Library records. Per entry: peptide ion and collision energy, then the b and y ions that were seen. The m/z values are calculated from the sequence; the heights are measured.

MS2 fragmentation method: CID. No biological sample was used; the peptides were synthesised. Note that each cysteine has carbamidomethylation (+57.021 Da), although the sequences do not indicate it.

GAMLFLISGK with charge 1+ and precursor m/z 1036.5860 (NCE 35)
291.166 2.0 (y3)
373.190 8.0 (b4)
404.250 22.0 (y4)
517.334 27.0 (y5)
520.259 38.0 (b5)
633.343 100.0 (b6)
664.403 27.0 (y6)
746.427 41.0 (b7)
777.487 23.0 (y7)
833.459 18.0 (b8)
890.480 7.0 (b9)
908.527 13.0 (y8)

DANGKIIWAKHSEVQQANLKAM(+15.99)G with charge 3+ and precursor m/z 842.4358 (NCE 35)
294.112 15.4 (y3)
358.136 15.4 (b4)
422.207 23.1 (y4)
485.261 15.4 (b9++)
486.231 15.4 (b5)
535.291 15.4 (y5)
599.315 46.2 (b6)
617.838 15.4 (b11++)
646.319 7.7 (y12++)
649.334 30.8 (y6)
661.354 15.4 (b12++)
712.399 46.2 (b7)
714.849 61.6 (y13++)
720.371 46.2 (y7)
725.875 30.8 (b13++)
775.410 84.6 (b14++)
778.896 92.3 (y14++)
814.415 61.6 (y15++)
898.478 30.8 (b8)
903.468 38.5 (b16++)
907.454 46.2 (y16++)
938.987 23.1 (b17++)
963.996 53.9 (y17++)
969.515 23.1 (b9)
976.488 23.1 (y9)
996.008 30.8 (b18++)
1020.538 100.0 (y18++)
1052.550 92.3 (b19++)
1075.556 23.1 (y10)
1084.586 15.4 (y19++)
1097.610 30.8 (b10)
1116.598 61.6 (b20++)
1152.116 23.1 (b21++)
1170.118 7.7 (y21++)
1291.631 23.1 (y12)
1428.690 7.7 (y13)

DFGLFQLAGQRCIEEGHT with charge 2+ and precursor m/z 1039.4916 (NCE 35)
314.146 2.0 (y3)
320.124 3.0 (b3)
433.208 3.0 (b4)
443.188 7.0 (y4)
572.231 7.0 (y5)
580.277 4.0 (b5)
593.767 1.0 (y10++)
685.315 3.0 (y6)
708.335 5.0 (b6)
749.857 4.0 (y13++)
821.419 7.0 (b7)
823.391 12.0 (y14++)
845.346 5.0 (y7)
879.933 2.0 (y15++)
882.922 2.0 (b15++)
892.456 8.0 (b8)
908.444 21.0 (y16++)
911.433 3.0 (b16++)
949.478 4.0 (b9)
979.963 100.0 (b17++)
981.978 83.0 (y17++)
1001.447 15.0 (y8)
1077.536 2.0 (b10)
1129.505 4.0 (y9)
1186.527 33.0 (y10)
1233.637 9.0 (b11)
1257.564 27.0 (y11)
1370.648 13.0 (y12)
1393.668 5.0 (b12)
1498.707 6.0 (y13)
1506.752 20.0 (b13)
1635.795 22.0 (b14)
1645.775 4.0 (y14)
1764.837 21.0 (b15)
1821.859 20.0 (b16)

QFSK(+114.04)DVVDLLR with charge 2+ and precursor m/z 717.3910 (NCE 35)
276.134 4.0 (b2)
288.203 22.0 (y2)
357.729 4.0 (y6++)
363.166 1.0 (b3)
401.287 48.0 (y3)
410.203 2.0 (b6++)
516.314 100.0 (y4)
517.251 16.0 (b8++)
536.311 17.0 (y8++)
573.793 1.0 (b9++)
579.828 42.0 (y9++)
605.304 2.0 (b4)
615.382 67.0 (y5)
630.335 4.0 (b10++)
653.362 13.0 (y10++)
714.451 1.0 (y6)
819.400 4.0 (b6)
829.478 67.0 (y7)
918.468 8.0 (b7)
1033.495 6.0 (b8)
1071.616 5.0 (y8)
1146.579 3.0 (b9)
1158.648 17.0 (y9)
1259.663 6.0 (b10)

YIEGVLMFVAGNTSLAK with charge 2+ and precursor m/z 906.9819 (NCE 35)
331.234 4.0 (y3)
381.211 2.0 (y8++)
406.197 2.0 (b3)
418.266 10.0 (y4)
463.219 2.0 (b4)
519.314 8.0 (y5)
562.287 14.0 (b5)
633.357 22.0 (y6)
675.371 17.0 (b6)
690.378 100.0 (y7)
704.387 2.0 (y14++)
761.415 66.0 (y8)
768.908 8.0 (y15++)
806.412 23.0 (b7)
825.450 2.0 (y16++)
860.484 45.0 (y9)
953.480 20.0 (b8)
1007.552 51.0 (y10)
1052.548 34.0 (b9)
1123.586 57.0 (b10)
1138.593 37.0 (y11)
1180.607 15.0 (b11)
1251.677 43.0 (y12)
1294.650 6.0 (b12)
1350.745 2.0 (y13)
1395.698 10.0 (b13)
1407.766 6.0 (y14)
1482.730 3.0 (b14)
1536.809 4.0 (y15)
1595.814 7.0 (b15)
1649.893 3.0 (y16)
1666.851 7.0 (b16)

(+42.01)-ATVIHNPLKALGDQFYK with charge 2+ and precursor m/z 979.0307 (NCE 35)
310.176 5.0 (y2)
314.171 21.0 (b3)
427.255 22.0 (b4)
457.245 8.0 (y3)
535.287 1.0 (y9++)
564.314 40.0 (b5)
585.303 37.0 (y4)
600.859 1.0 (b11++)
678.357 79.0 (b6)
686.883 3.0 (b13++)
697.377 6.0 (y12++)
700.330 8.0 (y5)
750.912 5.0 (b14++)
757.352 48.0 (y6)
765.907 34.0 (y13++)
775.410 8.0 (b7)
822.449 19.0 (y14++)
824.446 9.0 (b15++)
870.436 28.0 (y7)
871.983 21.0 (y15++)
888.494 37.0 (b8)
905.978 17.0 (b16++)
922.507 16.0 (y16++)
941.473 46.0 (y8)
1016.589 15.0 (b9)
1069.568 34.0 (y9)
1087.626 5.0 (b10)
1182.652 6.0 (y10)
1200.710 30.0 (b11)
1257.731 7.0 (b12)
1279.704 100.0 (y11)
1372.758 49.0 (b13)
1393.747 43.0 (y12)
1500.817 12.0 (b14)
1530.806 22.0 (y13)
1643.890 4.0 (y14)
1647.885 7.0 (b15)

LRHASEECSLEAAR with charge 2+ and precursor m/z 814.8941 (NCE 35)
270.192 13.0 (b2)
317.193 21.0 (y3)
407.251 4.0 (b3)
412.206 3.0 (b7++)
446.236 5.0 (y4)
478.288 5.0 (b4)
492.222 2.0 (b8++)
535.738 2.0 (b9++)
559.320 6.0 (y5)
565.320 5.0 (b5)
592.280 6.0 (b10++)
611.772 5.0 (y11++)
646.352 7.0 (y6)
656.801 11.0 (b11++)
680.302 29.0 (y12++)
692.320 28.0 (b12++)
694.363 25.0 (b6)
727.838 12.0 (b13++)
758.352 16.0 (y13++)
806.383 100.0 (y7)
823.406 18.0 (b7)
935.425 33.0 (y8)
983.436 3.0 (b8)
1064.468 12.0 (y9)
1070.468 4.0 (b9)
1151.500 38.0 (y10)
1183.552 9.0 (b10)
1222.537 25.0 (y11)
1312.595 40.0 (b11)
1359.596 68.0 (y12)
1383.632 4.0 (b12)
1454.669 24.0 (b13)

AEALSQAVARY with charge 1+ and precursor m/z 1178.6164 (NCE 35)
409.219 1.1 (y3)
508.288 2.2 (y4)
579.325 3.3 (y5)
600.299 2.2 (b6)
671.336 7.8 (b7)
707.383 3.3 (y6)
770.404 3.3 (b8)
794.416 4.4 (y7)
841.441 2.2 (b9)
907.500 3.3 (y8)
978.537 100.0 (y9)
997.543 32.2 (b10)

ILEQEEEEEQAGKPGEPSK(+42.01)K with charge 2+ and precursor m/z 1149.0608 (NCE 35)
404.250 2.0 (y3)
484.277 3.0 (b4)
501.303 31.0 (y4)
613.319 3.0 (b5)
630.346 2.0 (y5)
687.367 3.0 (y6)
742.362 3.0 (b6)
757.354 1.0 (b13++)
778.384 1.0 (y14++)
784.420 100.0 (y7)
842.905 2.0 (y15++)
871.404 6.0 (b7)
898.913 2.0 (b16++)
907.426 3.0 (y16++)
912.515 9.0 (y8)
969.536 28.0 (y9)
971.455 7.0 (y17++)
1000.447 9.0 (b8)
1035.977 6.0 (y18++)
1040.573 19.0 (y10)
1076.008 2.0 (b19++)
1092.519 4.0 (y19++)
1129.490 9.0 (b9)
1168.632 4.0 (y11)
1257.548 13.0 (b10)
1297.675 12.0 (y12)
1328.585 24.0 (b11)
1385.607 7.0 (b12)
1426.717 10.0 (y13)
1513.702 8.0 (b13)
1555.760 6.0 (y14)
1610.754 1.0 (b14)
1667.776 2.0 (b15)
1684.802 5.0 (y15)
1796.818 12.0 (b16)
1813.845 2.0 (y16)

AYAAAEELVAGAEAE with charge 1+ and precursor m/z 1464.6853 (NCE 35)
547.236 2.0 (y6)
577.262 2.0 (b6)
646.304 2.0 (y7)
706.304 5.0 (b7)
759.388 4.0 (y8)
819.388 21.0 (b8)
888.431 3.0 (y9)
918.457 67.0 (b9)
989.494 63.0 (b10)
1017.474 2.0 (y10)
1046.515 43.0 (b11)
1088.511 1.0 (y11)
1117.552 100.0 (b12)
1159.548 1.0 (y12)
1230.585 1.0 (y13)
1246.595 90.0 (b13)
1317.632 91.0 (b14)

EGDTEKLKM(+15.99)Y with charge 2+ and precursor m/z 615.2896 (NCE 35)
329.117 81.2 (y2)
457.212 43.8 (y3)
464.744 56.2 (y7++)
522.258 18.8 (y8++)
524.753 81.2 (b9++)
532.189 12.5 (b5)
550.768 75.0 (y9++)
570.296 43.8 (y4)
660.284 12.5 (b6)
698.391 56.2 (y5)
773.368 43.8 (b7)
827.433 25.0 (y6)
901.463 100.0 (b8)
928.481 25.0 (y7)
1048.498 18.8 (b9)

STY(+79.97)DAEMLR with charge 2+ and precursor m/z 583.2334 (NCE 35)
175.119 8.0 (y1)
189.087 9.0 (b2)
288.203 20.0 (y2)
419.243 44.0 (y3)
432.117 8.0 (b3)
489.194 5.0 (y7++)
539.717 26.0 (y8++)
547.144 17.0 (b4)
548.286 41.0 (y4)
618.181 8.0 (b5)
619.323 25.0 (y5)
734.350 39.0 (y6)
747.223 12.0 (b6)
878.264 7.0 (b7)
977.380 100.0 (y7)
991.348 15.0 (b8)

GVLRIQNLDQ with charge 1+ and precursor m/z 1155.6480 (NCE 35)
426.282 2.0 (b4)
781.468 2.0 (b7)
894.552 3.0 (b8)
1009.579 100.0 (b9)